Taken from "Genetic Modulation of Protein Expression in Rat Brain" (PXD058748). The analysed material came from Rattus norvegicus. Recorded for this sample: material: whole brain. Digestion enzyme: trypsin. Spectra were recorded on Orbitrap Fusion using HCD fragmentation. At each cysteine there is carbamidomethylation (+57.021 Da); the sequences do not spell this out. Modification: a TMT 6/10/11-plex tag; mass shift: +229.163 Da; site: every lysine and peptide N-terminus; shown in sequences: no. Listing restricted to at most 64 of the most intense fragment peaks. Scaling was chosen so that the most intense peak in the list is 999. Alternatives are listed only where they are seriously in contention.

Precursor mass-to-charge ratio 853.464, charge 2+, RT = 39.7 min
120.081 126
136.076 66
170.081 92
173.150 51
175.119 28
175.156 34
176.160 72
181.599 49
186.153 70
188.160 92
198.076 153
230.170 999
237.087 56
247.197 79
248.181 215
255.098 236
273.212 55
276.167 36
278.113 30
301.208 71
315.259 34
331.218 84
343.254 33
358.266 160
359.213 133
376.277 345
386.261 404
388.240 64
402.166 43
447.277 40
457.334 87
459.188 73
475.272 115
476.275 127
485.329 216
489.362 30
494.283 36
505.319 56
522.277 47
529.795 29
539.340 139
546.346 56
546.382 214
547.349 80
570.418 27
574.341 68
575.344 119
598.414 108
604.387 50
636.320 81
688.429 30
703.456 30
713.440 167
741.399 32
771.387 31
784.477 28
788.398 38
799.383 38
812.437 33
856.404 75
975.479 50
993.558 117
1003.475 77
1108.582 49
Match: EYNYGFVVEK, probability 99%
PTMs: only the fixed ones
Molecular formula: C75[13C]8H122N14[15N]2O22
Calculated mass: 1704.9129 Da
Cleavages seen: 9 of 9
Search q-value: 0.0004
Residues whose order the peaks leave open: none
Fragment annotation:
376.277: y1
505.319: y2
604.387: y3
703.456: y4
359.213: b1
522.277: b2
636.320: b3
799.383: b4
856.404: b5
1003.475: b6
358.266: y1-H2O
331.218: a1
494.283: a2
771.387: a4
975.479: a6
120.081: imm F
136.076: imm Y
230.170: cleaved tag